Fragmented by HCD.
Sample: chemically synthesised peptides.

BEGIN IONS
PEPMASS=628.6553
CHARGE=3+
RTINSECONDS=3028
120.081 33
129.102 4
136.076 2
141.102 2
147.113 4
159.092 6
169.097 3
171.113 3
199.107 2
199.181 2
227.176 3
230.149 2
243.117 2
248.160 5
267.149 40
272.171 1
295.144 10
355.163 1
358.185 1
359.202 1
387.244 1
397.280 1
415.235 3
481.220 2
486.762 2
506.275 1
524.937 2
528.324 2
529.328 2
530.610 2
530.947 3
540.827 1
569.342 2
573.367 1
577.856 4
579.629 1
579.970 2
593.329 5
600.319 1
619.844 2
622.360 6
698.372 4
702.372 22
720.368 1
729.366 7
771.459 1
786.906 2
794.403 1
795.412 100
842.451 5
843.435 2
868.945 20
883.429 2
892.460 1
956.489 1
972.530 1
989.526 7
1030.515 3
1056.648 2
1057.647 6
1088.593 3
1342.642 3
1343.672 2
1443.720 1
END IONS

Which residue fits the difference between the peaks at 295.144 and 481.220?
The peaks are 186.076 apart, matching tryptophan (W) with residue mass 186.079.

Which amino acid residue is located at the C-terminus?
K = lysine.

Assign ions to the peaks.
147.113,y1
248.160,y2
698.372,y6
540.827,y9(2+)
622.360,y10(2+)
702.372,y11(2+)
795.412,y12(2+)
530.610,y12(3+)
868.945,y13(2+)
579.629,y13(3+)
295.144,b2
481.220,b3
129.102,y1-H2O
230.149,y2-H2O
593.329,y5-H2O
267.149,a2
199.181,internal LL-CO
227.176,internal LL
120.081,Imm-F
136.076,Imm-Y
159.092,Imm-W
530.947,y12(3+) iso1

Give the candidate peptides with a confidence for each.
FFWC(+57.02)YRLLSTYVTK
Confidence: 99%